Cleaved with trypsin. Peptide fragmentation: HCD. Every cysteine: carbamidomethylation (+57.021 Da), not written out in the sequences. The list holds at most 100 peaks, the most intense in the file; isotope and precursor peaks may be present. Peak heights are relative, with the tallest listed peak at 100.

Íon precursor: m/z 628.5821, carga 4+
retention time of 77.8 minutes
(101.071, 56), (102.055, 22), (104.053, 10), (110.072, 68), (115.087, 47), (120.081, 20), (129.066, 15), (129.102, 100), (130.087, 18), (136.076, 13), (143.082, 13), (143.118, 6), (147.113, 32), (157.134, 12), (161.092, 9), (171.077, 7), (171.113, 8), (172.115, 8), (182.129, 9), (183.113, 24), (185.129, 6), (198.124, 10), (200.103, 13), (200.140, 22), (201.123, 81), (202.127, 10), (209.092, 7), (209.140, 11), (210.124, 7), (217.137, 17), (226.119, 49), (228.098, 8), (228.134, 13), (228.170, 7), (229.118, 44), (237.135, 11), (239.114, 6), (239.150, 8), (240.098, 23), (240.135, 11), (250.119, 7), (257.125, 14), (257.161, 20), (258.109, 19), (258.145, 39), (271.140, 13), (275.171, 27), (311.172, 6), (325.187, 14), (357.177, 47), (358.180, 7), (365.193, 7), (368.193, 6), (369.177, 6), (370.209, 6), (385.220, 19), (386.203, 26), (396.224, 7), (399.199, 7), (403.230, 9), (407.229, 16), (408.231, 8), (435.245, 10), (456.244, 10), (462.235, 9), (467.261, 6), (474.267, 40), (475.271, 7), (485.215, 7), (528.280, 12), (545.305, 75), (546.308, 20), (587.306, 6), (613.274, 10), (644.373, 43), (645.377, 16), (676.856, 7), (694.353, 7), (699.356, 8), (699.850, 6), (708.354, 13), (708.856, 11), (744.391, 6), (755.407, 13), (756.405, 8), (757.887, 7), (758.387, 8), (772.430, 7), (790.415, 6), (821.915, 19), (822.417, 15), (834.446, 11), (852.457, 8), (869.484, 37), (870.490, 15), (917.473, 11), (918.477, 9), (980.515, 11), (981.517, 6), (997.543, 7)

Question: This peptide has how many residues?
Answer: Peptide length = 22 residues.

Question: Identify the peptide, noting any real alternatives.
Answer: VEQVKFDALTM(ox)HVQPQVAAQQK
Estimated probability: 0.99

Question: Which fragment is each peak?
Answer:
- 129.102: y1-18
- 201.123: a2
- 545.305: y5
- 110.072: imm H
- 101.071: imm Q
- 226.119: int. QP
- 357.177: b3
- 115.087: int. AA-28
- 229.118: b2
- 644.373: y6
- 474.267: y4
- 258.145: y2-17
- 869.484: y8
- 147.113: y1
- 275.171: y2
- 386.203: y3-17
- 240.098: int. EQ-18
- 200.140: int. QV-28
- 102.055: imm E
- 257.161: y2-18
- 120.081: imm F
- 546.308: y5 isotope
- 258.109: int. EQ
- 821.915: b14^2
- 385.220: y3-18
- 130.087: y1-17
- 645.377: y6 isotope
- 822.417: b14^2 isotope
- 870.490: y8 isotope
- 325.187: int. VQP
- 257.125: int. QQ
- 228.134: int. QV
- 200.103: int. AQ
- 143.082: int. AA
- 708.354: b12^2
- 755.407: y7-17
- 271.140: int. AAQ
- 528.280: y5-17
- 157.134: int. AL-28
- 980.515: y9-17
- 209.140: int. HV-28
- 708.856: b12^2 isotope
- 237.135: int. HV
- 917.473: b8
- 435.245: y8^2
- 202.127: a2 isotope
- 104.053: imm M
- 456.244: b4
- 198.124: int. QP-28
- 403.230: y3
- 462.235: int. KFDA
- 918.477: b8 isotope
- 852.457: y8-17
- 758.387: b13^2 isotope
- 171.113: int. VA
- 756.405: y7-17 isotope
- 396.224: int. PQVA
- 228.170: int. VK
- 485.215: int. TM(ox)HV
- 997.543: y9
- 757.887: b13^2
- 399.199: int. AAQQ
- 772.430: y7
- 475.271: y4 isotope
- 358.180: b3 isotope
- 365.193: int. HVQ
- 981.517: y9-17 isotope
- 143.118: int. VA-28
- 185.129: int. AL
- 467.261: int. PQVAA
- 370.209: int. QVAA

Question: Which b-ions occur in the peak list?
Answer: b2, b3, b4, b8, b12, b13 and b14.

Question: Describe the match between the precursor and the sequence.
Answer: A theoretical m/z of 628.5811 puts the error at +1.7 ppm.

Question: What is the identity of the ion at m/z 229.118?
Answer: mz=229.118; ion=b2; description=the first 2 residues (VE), charge 1+

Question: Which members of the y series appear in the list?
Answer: y1, y2, y3, y4, y5, y6, y7, y8 and y9.